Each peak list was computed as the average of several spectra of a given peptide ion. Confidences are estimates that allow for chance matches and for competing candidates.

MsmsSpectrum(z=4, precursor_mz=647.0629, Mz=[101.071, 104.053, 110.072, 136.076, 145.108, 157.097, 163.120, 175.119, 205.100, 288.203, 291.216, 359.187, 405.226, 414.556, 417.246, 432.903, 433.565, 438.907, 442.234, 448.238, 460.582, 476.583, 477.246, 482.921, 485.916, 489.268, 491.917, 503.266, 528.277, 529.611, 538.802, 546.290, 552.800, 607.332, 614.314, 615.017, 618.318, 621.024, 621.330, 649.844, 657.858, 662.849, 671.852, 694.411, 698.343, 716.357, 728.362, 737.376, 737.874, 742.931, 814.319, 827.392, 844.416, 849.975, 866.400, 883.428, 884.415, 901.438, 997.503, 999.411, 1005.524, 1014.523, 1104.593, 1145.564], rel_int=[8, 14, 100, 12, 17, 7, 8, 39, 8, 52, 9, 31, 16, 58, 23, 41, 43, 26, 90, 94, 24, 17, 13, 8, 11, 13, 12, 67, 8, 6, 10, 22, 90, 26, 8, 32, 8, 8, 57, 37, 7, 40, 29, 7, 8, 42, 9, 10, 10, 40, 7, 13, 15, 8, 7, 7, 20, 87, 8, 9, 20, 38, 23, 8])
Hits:
#1 [iTRAQ4plex]-LGQYRNEVHTMLGQST[Phospho]EEIR, probability 0.65
#2 [iTRAQ4plex]-LGQYRNEVHTMLGQS[Phospho]TEEIR, probability 0.35
Positional isomers that this scan does not fully resolve.
Taxon: Mus musculus
Interpreted peaks for the first candidate: 101.07 = imm Q | 104.05 = imm M | 110.07 = imm H | 136.08 = imm Y | 145.11 = cleaved tag | 175.12 = y1 | 288.20 = y2 | 414.56 = b9^3+ | 417.25 = y3 | 448.24 = b10^3+ | 491.92 = b11^3+ | 503.27 = b7^2+ | 528.28 = y4-H2O | 529.61 = b12^3+ | 546.29 = y4 | 552.80 = b8^2+ | 621.33 = b9^2+ | 662.85 = b10-H2O^2+ | 671.85 = b10^2+ | 716.36 = y6-H3PO4 | 728.36 = b11-H2O^2+ | 737.38 = b11^2+ | 737.87 = b11^2+ isotope | 844.42 = y7-H3PO4 | 901.44 = y8-H3PO4 | 999.41 = y8 | 1005.52 = b7 | 1014.52 = y9-H3PO4 | 1104.59 = b8 | 1145.56 = y10-H3PO4

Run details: The sample material stems from Mus musculus. Ion dissociation was performed by HCD.